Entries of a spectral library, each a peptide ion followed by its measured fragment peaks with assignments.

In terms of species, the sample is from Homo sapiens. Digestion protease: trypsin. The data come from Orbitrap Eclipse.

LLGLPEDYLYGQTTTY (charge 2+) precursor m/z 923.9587
117.379	8	?
120.080	9	?
136.075	23	immonium Y
140.943	9	?
143.117	8	?
147.152	8	?
159.092	9	?
163.365	8	?
165.345	8	?
181.482	48	?
182.080	12	y(1)
186.088	7	?
193.023	7	?
199.180	20	a(2)
203.102	11	?
215.139	9	?
227.175	19	b(2)
242.419	10	?
263.139	100	?
279.132	9	?
283.129	28	y(2)
284.196	51	b(3)
369.289	11	a(4)
370.179	8	?
397.283	11	b(4)
416.243	9	?
505.194	9	internal PEDY
526.326	10	?
585.900	9	?
602.301	8	?
618.274	11	internal PEDYL
757.320	11	?
795.459	18	?
901.450	10	b(8)
948.412	9	?
966.412	10	?
1014.559	13	b(9)
1017.467	11	?
1017.959	22	?
1092.593	16	?
1156.377	9	?
1177.610	10	b(10)
1506.633	11	?
Estimated confidence: 0.99

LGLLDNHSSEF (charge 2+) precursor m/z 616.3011
86.096	67	immonium L/I
99.013	16	?
105.728	17	?
117.833	18	?
120.080	65	immonium F
136.076	24	?
143.117	26	a(2)
147.112	21	?
155.411	19	?
166.086	84	y(1)
171.112	60	b(2)
173.129	34	?
181.511	91	?
199.178	25	?
201.122	25	?
205.052	18	?
212.588	19	?
277.118	24	y(2)-H2O
280.019	17	?
284.198	73	b(3)
369.287	24	?
501.405	18	?
532.281	18	?
572.319	19	?
606.253	37	y(5)
720.300	26	y(6)
744.424	29	?
765.312	22	?
783.322	26	?
835.325	66	y(7)
873.473	32	?
896.402	23	?
944.891	24	?
948.406	100	y(8)
953.434	37	?
1000.481	35	?
1033.489	52	?
1048.514	25	b(10)-H2O
1061.480	31	y(9)
1065.576	21	?
1066.515	32	b(10)
1101.498	24	y(10)-NH3
1118.510	78	y(10)
Estimated confidence: 0.99